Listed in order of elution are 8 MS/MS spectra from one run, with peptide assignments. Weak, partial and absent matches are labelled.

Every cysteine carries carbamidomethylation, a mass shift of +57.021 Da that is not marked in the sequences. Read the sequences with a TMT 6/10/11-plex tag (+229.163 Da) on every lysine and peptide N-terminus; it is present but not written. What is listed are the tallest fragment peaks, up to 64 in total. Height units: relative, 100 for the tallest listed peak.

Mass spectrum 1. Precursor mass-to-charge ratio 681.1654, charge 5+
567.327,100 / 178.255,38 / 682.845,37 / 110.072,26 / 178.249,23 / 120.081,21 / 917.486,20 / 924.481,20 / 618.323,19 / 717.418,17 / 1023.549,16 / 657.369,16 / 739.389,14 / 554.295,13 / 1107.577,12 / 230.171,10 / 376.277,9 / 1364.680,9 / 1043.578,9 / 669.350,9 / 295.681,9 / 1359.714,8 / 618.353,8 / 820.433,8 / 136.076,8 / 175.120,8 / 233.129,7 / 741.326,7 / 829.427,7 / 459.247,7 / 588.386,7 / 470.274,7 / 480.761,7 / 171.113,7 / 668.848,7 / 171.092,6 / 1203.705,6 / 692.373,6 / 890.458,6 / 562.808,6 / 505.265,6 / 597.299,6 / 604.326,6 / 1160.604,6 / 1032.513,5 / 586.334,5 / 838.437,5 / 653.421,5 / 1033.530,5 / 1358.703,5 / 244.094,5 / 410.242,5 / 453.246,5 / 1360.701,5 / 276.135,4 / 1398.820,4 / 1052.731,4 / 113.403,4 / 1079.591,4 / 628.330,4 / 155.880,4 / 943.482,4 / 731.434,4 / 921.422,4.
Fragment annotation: 175.120 is y1, 470.274 is y4, 567.327 is y5, 1359.714 is y23^2+, 480.761 is b6^2+, 1107.577 is b7, 554.295 is b7^2+, 618.323 is b8^2+, 1364.680 is b9, 682.845 is b9^2+, 739.389 is b10^2+, 838.437 is b12^2+, 453.246 is y4-17, 943.482 is b6-17, 829.427 is b12-18^2+, 1079.591 is a7, 276.135 is internal FQ, 110.072 is H immonium, 120.081 is F immonium, 230.171 is tag ion
Candidates, best first: {"NRPSEFFQEIPTHVLVDRDPIDPPPTR": "fairly confident, 90%"}
Elemental formula: C150[13C]4H238N41[15N]O45
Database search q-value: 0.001
Specificity: one end was not made by the enzyme

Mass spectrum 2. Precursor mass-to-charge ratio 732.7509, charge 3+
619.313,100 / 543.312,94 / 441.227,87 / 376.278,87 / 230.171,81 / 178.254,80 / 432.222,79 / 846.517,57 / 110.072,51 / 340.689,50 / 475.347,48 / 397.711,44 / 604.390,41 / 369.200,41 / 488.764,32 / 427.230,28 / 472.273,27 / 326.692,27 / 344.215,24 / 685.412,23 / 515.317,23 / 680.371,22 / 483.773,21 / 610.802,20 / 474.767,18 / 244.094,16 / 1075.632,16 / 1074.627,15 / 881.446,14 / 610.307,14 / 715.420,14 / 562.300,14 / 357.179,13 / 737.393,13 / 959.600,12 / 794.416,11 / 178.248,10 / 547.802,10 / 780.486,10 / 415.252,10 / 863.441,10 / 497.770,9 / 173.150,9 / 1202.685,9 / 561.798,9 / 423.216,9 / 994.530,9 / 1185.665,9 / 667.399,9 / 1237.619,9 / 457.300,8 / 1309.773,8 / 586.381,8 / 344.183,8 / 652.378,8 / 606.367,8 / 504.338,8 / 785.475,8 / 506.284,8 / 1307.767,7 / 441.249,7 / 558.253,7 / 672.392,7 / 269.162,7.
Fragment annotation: 376.278 is y1, 475.347 is y2, 604.390 is y3, 846.517 is y5, 959.600 is y6, 1074.627 is y7, 1202.685 is y8, 344.215 is b1, 415.252 is b2, 472.273 is b3, 543.312 is b4, 680.371 is b5, 340.689 is b5^2+, 737.393 is b6, 369.200 is b6^2+, 794.416 is b7, 397.711 is b7^2+, 881.446 is b8, 441.227 is b8^2+, 994.530 is b9, 497.770 is b9^2+, 561.798 is b10^2+, 1237.619 is b11, 619.313 is b11^2+, 586.381 is y3-18, 715.420 is y4-18, 1185.665 is y8-17, 863.441 is b8-18, 432.222 is b8-18^2+, 488.764 is b9-18^2+, 610.307 is b11-18^2+, 610.802 is b11-17^2+, 515.317 is a4, 652.378 is a5, 244.094 is internal QD, 357.179 is internal IQD, 110.072 is H immonium, 230.171 is tag ion, 1075.632 is y7 13C
Candidates, best first: {"NAGAHGGSIQDILEEVK": "fairly confident, 90%"}
Elemental formula: C89[13C]8H160N24[15N]2O31
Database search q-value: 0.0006
Specificity: one end was not made by the enzyme

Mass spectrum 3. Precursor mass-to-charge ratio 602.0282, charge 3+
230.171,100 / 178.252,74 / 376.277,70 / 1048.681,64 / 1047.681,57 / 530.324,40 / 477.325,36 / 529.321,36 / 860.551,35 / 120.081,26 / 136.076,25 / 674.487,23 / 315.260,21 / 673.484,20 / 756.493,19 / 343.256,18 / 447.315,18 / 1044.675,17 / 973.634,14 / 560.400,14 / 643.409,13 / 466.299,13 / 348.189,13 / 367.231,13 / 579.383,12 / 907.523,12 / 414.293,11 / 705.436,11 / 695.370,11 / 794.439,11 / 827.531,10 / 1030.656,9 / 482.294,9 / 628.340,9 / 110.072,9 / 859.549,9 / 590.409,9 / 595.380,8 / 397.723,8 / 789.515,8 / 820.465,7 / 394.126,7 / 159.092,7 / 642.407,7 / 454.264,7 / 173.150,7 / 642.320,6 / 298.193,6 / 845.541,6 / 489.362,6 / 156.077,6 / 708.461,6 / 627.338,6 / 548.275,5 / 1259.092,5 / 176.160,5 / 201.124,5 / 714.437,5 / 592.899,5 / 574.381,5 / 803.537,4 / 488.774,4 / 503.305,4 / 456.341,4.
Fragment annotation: no assignments
Candidates, best first: unknown

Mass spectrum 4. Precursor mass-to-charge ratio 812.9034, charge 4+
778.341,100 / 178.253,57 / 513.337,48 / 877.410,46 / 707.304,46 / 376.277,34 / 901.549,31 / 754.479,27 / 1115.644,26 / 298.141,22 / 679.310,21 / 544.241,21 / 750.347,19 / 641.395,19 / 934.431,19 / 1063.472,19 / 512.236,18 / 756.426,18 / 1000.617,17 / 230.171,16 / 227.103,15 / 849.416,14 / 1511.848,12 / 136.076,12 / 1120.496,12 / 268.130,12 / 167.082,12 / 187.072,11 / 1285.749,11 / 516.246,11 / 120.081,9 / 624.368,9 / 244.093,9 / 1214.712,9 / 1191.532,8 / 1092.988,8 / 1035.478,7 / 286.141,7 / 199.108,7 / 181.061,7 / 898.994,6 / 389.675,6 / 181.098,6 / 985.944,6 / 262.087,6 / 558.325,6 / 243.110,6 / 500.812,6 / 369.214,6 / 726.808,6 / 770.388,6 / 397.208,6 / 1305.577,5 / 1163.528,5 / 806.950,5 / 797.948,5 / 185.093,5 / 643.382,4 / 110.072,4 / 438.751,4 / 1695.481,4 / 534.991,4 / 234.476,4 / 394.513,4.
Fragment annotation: 376.277 is y1, 513.337 is y2, 641.395 is y3, 754.479 is y4, 901.549 is y5, 1000.617 is y6, 500.812 is y6^2+, 1115.644 is y7, 558.325 is y7^2+, 1214.712 is y8, 1285.749 is y9, 643.382 is y9^2+, 1511.848 is y11, 756.426 is y11^2+, 806.950 is y12^2+, 898.994 is y14^2+, 544.241 is b3, 707.304 is b4, 778.341 is b5, 877.410 is b6, 934.431 is b7, 1063.472 is b8, 1120.496 is b9, 1191.532 is b10, 1305.577 is b11, 624.368 is y3-17, 797.948 is y12-18^2+, 516.246 is a3, 679.310 is a4, 750.347 is a5, 849.416 is a6, 1035.478 is a8, 167.082 is internal PS-18, 181.098 is internal TP-18, 185.093 is internal PS, 187.072 is internal GE, 199.108 is internal TP, 227.103 is internal PE, 243.110 is internal GAN, 244.093 is internal GEG, 262.087 is internal NM[Oxidation], 268.130 is internal VGE-18, 286.141 is internal VGE, 298.141 is internal PEA, 397.208 is internal PEAV, 512.236 is internal PSTPE, 110.072 is H immonium, 120.081 is F immonium, 136.076 is Y immonium, 230.171 is tag ion
Candidates, best first: {"N[Ammonia-loss]GCYAVGEGANM[Oxidation]PSTPEAVDVFLQHK": "leaning, 75%"}

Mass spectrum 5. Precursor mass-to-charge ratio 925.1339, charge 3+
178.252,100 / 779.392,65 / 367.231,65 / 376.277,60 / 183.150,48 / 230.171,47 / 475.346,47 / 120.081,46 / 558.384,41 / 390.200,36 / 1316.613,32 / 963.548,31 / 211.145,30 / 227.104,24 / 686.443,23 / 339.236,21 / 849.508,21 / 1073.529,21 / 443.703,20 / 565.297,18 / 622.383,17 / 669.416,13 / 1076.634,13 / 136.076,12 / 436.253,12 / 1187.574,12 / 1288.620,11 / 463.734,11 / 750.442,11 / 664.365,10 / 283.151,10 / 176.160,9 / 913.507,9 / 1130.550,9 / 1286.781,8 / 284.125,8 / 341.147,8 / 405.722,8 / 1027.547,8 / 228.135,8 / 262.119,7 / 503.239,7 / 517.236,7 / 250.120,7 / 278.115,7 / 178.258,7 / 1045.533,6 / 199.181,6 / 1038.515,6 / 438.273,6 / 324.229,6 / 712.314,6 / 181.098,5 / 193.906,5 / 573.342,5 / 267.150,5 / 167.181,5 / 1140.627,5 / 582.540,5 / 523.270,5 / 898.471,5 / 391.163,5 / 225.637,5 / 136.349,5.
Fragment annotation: 376.277 is y1, 475.346 is y2, 622.383 is y3, 750.442 is y4, 913.507 is y5, 1027.547 is y6, 1140.627 is y7, 443.703 is b5^2+, 517.236 is b6^2+, 712.314 is b10^2+, 558.384 is y3-64, 686.443 is y4-64, 849.508 is y5-64, 963.548 is y6-64, 1076.634 is y7-64, 1286.781 is y9-64, 1187.574 is y18-17^2+, 262.119 is internal FGG, 284.125 is internal GEP, 324.229 is internal PLL, 341.147 is internal GGEP, 391.163 is internal FGGE, 438.273 is internal PLLN, 120.081 is F immonium, 136.076 is Y immonium, 230.171 is tag ion
Candidates, best first: {"H[Oxidation]CEVDFFGGEPLLNYQM[Oxidation]VK": "doubtful, 35%"}

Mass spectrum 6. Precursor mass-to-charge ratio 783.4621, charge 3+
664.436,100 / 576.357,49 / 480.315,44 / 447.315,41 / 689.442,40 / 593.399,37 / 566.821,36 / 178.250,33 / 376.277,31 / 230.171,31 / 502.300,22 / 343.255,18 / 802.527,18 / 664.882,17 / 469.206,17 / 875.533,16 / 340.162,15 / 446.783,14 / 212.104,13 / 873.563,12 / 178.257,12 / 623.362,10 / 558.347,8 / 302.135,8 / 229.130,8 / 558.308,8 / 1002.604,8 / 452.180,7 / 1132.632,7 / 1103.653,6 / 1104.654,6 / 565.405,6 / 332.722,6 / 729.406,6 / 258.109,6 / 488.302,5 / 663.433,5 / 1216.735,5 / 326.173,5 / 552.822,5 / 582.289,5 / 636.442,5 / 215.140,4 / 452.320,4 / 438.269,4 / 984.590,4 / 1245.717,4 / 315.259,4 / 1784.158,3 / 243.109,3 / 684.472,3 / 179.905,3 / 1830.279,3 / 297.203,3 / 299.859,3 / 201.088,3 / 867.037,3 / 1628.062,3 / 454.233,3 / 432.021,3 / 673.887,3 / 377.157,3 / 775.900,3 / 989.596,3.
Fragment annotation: 376.277 is y1, 447.315 is y2, 576.357 is y3, 689.442 is y4, 802.527 is y5, 873.563 is y6, 1002.604 is y7, 1103.653 is y8, 1216.735 is y9, 343.255 is b1, 480.315 is b2, 593.399 is b3, 297.203 is b3^2+, 664.436 is b4, 332.722 is b4^2+, 875.533 is b6, 438.269 is b6^2+, 502.300 is b7^2+, 1132.632 is b8, 566.821 is b8^2+, 1245.717 is b9, 623.362 is b9^2+, 673.887 is b10^2+, 558.347 is y3-18, 984.590 is y7-18, 558.308 is b8-17^2+, 664.882 is b10-18^2+, 729.406 is b11-18^2+, 315.259 is a1, 452.320 is a2, 565.405 is a3, 636.442 is a4, 201.088 is internal EA, 212.104 is internal PN, 215.140 is internal LT, 243.109 is internal NQ, 258.109 is internal QE, 302.135 is internal TEA, 340.162 is internal PNQ, 469.206 is internal PNQE, 582.289 is internal PNQEL, 230.171 is tag ion, 1104.654 is y8 13C
Candidates, best first: {"LHLAPNQELTEALLEAK": "confident, 99%"}
Elemental formula: C100[13C]8H180N24[15N]2O31
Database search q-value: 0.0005
Specificity: one end was not made by the enzyme

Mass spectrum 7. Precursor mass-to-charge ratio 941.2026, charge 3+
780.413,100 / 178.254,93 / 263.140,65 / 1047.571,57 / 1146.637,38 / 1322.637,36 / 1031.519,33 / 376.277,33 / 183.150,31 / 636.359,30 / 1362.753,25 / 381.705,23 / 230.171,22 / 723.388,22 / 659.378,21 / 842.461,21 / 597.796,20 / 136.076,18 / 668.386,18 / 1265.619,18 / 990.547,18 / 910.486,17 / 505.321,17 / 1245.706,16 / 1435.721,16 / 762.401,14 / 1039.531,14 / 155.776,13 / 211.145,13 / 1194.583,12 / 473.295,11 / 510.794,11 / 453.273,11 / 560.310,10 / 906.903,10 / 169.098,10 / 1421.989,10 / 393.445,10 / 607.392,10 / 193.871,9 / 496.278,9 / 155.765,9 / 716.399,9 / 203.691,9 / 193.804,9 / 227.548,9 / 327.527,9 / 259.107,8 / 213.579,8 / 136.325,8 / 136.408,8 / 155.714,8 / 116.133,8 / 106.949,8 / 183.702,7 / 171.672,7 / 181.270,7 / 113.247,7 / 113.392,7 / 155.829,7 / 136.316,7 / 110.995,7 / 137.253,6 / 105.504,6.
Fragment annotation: 376.277 is y1, 505.321 is y2, 668.386 is y3, 910.486 is y5, 1039.531 is y6, 1362.753 is y9, 473.295 is b3, 636.359 is b4, 723.388 is b5, 780.413 is b6, 990.547 is b8, 1047.571 is b9, 1146.637 is b10, 1245.706 is b11, 762.401 is b6-18, 453.273 is internal PLLE, 136.076 is Y immonium, 230.171 is tag ion
Candidates, best first: {"GSVYSGPIGVVITPLLEQNYEK": "confident, 99%"}
Elemental formula: C124[13C]8H211N27[15N]2O38
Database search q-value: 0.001
Specificity: one end was not made by the enzyme

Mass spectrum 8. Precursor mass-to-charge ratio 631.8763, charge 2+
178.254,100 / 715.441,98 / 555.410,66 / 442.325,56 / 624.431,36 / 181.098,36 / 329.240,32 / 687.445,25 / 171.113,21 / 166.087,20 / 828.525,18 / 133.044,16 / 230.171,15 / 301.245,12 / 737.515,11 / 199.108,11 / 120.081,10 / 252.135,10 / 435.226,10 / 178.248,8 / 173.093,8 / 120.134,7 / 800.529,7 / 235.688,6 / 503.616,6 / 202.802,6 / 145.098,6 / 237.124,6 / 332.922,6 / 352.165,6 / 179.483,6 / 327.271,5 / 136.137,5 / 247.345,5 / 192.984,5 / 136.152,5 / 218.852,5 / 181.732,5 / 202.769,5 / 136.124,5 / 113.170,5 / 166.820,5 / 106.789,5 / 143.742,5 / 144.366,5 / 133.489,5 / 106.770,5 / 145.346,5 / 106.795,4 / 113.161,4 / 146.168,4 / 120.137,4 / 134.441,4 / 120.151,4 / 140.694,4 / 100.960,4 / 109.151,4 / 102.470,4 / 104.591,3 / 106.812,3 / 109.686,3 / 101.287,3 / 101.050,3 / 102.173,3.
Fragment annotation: 166.087 is y1, 237.124 is y2, 435.226 is y4, 329.240 is b1, 442.325 is b2, 555.410 is b3, 715.441 is b4, 828.525 is b5, 301.245 is a1, 687.445 is a4, 800.529 is a5, 120.081 is F immonium, 133.044 is C(cam) immonium, 230.171 is tag ion
Candidates, best first: {"VILCIPTAF": "confident, 99%"}
Elemental formula: C57[13C]4H100N11[15N]O14S
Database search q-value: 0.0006
Specificity: one end was not made by the enzyme

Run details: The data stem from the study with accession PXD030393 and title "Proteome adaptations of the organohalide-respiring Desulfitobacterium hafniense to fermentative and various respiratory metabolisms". The sample under study is from Desulfitobacterium hafniense DCB-2. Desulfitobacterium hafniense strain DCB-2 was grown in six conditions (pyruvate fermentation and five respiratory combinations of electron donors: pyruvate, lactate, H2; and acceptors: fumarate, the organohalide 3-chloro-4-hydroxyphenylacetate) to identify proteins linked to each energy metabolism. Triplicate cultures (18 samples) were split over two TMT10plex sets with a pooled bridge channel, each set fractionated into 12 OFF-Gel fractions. Proteolytic enzyme: trypsin. How were the spectra acquired? On Orbitrap Fusion Lumos, using HCD.